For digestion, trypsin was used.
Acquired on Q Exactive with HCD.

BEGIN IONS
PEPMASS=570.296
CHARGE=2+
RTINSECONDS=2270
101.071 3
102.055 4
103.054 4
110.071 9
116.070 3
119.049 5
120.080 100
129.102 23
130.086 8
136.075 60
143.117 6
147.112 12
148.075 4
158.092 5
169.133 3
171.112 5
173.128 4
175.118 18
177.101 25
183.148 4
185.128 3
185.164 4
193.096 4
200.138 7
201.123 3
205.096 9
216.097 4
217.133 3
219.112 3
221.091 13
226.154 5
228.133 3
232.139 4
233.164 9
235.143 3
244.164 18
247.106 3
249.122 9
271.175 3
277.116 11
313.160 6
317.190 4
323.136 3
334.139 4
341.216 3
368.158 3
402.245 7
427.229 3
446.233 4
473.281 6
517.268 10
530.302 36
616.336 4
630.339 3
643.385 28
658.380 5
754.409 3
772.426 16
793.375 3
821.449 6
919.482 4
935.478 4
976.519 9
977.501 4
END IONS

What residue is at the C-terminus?
Arginine, R.

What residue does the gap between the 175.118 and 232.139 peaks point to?
Difference 57.021, in line with glycine (G) (residue mass 57.021).

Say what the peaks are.
175.12 y1; 232.14 y2; 402.25 y4; 473.28 y5; 530.30 y6; 643.39 y7; 772.43 y8; 976.52 y10; 221.09 b2; 368.16 b3; 158.09 y1-NH3; 193.10 a2; 143.12 LG-CO internal; 171.11 LG internal; 177.10 GF-CO internal; 205.10 GF internal; 228.13 GIG internal; 249.12 FE-CO internal; 277.12 FE internal; 334.14 GFE internal; 102.06 Imm-E; 120.08 Imm-F; 136.08 Imm-Y

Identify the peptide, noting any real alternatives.
YGFELGAGIGR
Chance of being right: 0.99

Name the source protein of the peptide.
Alpha N-terminal protein methyltransferase 1 (DASC09_027990, A0AAV5QM05, Saccharomycopsis crataegensis), residues 84 to 94.